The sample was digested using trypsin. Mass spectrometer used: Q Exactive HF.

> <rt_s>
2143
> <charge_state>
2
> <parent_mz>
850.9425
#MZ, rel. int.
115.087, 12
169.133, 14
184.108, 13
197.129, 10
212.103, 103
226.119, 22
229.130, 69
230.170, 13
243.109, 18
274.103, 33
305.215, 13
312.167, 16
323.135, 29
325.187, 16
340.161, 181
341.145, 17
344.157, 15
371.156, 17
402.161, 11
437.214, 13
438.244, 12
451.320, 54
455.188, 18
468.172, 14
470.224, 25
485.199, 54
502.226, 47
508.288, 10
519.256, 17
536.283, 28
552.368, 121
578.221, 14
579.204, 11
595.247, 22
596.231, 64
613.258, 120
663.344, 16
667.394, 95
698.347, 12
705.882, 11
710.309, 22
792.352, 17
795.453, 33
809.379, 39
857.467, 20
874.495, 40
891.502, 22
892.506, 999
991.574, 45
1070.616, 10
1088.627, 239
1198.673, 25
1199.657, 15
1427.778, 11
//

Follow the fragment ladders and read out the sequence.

Precursor m/z 850.9425, charge 2+, neutral mass 1699.870 Da.

y ladder as read from the C-terminus, with water plus a proton (19.018) as the base:
y1 451.320: +432.302 = K(+304.21)
y2 552.368: +101.048 = T
y3 667.394: +115.026 = D
y4 795.453: +128.059 = Q
y5 892.506: +97.053 = P
y6 991.574: +99.068 = V
y7 1088.627: +97.053 = P
y? 1427.778: +339.151 = residues not identified by this step
Last y ion to MH+: 273.10 = a gap that may be C(+57.02) + L/I, or S + W (this step gives no order)

b-ion ladder, read starting at the N-terminus, from a single proton (1.007):
b? 274.103: +273.096 = a gap that may be C(+57.02) + L/I, or S + W (this step gives no order)
b? 371.156: +97.053 = P
b? 485.199: +114.043 = N
b? 613.258: +128.059 = Q
b? 710.309: +97.051 = P
b? 809.379: +99.070 = V

Partial sequence: [273.096]PNQPVPQDTK(tmtpro).

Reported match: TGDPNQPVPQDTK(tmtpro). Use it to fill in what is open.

273.096: TGD, 273.096 by calculation
Peptide mass: 1699.870 Da (calculated).

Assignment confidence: 99%
Fragment ions: 169.133 PV-CO internal | 184.108 PN-CO internal | 197.129 PV internal | 212.103 PN internal | 226.119 QP internal | 243.109 NQ internal | 274.103 b3 | 305.215 whole tag | 325.187 QPV internal | 340.161 PNQ internal | 341.145 PQD internal | 371.156 b4 | 437.214 PNQP internal | 451.320 y1 | 455.188 DPNQ internal | 468.172 b5-NH3 | 485.199 b5 | 536.283 PNQPV internal | 552.368 y2 | 595.247 b6-H2O | 596.231 b6-NH3 | 613.258 b6 | 667.394 y3 | 705.882 y10-NH3++ | 710.309 b7 | 792.352 b8-NH3 | 795.453 y4 | 809.379 b8 | 874.495 y5-H2O | 892.506 y5 | 991.574 y6 | 1070.616 y7-H2O | 1088.627 y7 | 1198.673 y8-H2O | 1199.657 y8-NH3 | 1427.778 y10